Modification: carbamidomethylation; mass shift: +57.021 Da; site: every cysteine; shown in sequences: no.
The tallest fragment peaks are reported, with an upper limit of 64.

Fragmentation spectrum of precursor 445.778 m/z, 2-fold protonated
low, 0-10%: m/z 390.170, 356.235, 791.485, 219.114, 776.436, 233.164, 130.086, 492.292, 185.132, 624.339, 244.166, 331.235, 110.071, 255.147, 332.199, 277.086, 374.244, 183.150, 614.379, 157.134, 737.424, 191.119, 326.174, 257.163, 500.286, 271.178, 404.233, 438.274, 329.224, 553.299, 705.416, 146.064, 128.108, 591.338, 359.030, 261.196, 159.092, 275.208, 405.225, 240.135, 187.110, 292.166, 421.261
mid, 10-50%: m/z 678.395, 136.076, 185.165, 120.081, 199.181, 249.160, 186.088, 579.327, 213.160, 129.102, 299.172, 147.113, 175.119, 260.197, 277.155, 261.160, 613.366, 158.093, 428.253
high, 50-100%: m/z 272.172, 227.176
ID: VLVSAFVR
Confidence in the match: almost certain, 99%
Modifications: none | Elemental formula: C42H71N11O10 | Theoretical neutral mass: 889.5385 Da | Source protein: N-terminal kinase-like protein (101736470, A0A8R1WER7) | Residues: 469-476 | Taxon: Bombyx mori | Precursor neutral mass: 889.541 Da | Residues whose order the peaks leave open: F6-V7
Ions assigned: 120.081 is F immonium; 158.093 is y1-NH3; 175.119 is y1; 185.165 is a2; 213.160 is b2; 257.163 is y2-NH3; 404.233 is y3-NH3; 421.261 is y3; 492.292 is y4; 579.327 is y5; 678.395 is y6; 791.485 is y7
Probably co-isolated: M[Oxidation]EIPLLADYKK/3 at m/z 446.24, with 147.113 is y1; 275.208 is y2; 277.086 is b2; 390.170 is b3; 438.274 is y3; 553.299 is y4; 624.339 is y5; 737.424 is y6

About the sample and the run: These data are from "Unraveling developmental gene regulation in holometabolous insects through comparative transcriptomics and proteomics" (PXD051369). The biological source of the sample is Bombyx mori. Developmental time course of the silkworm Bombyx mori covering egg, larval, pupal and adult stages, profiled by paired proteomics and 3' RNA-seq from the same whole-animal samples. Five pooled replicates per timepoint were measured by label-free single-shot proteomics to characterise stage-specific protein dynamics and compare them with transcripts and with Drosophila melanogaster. Sample details: material: whole animal; time: pupa, day 3 post-pupation; stage: pupa. Protease for the digest: trypsin. Fragmentation by HCD; spectra measured on Orbitrap Exploris 480.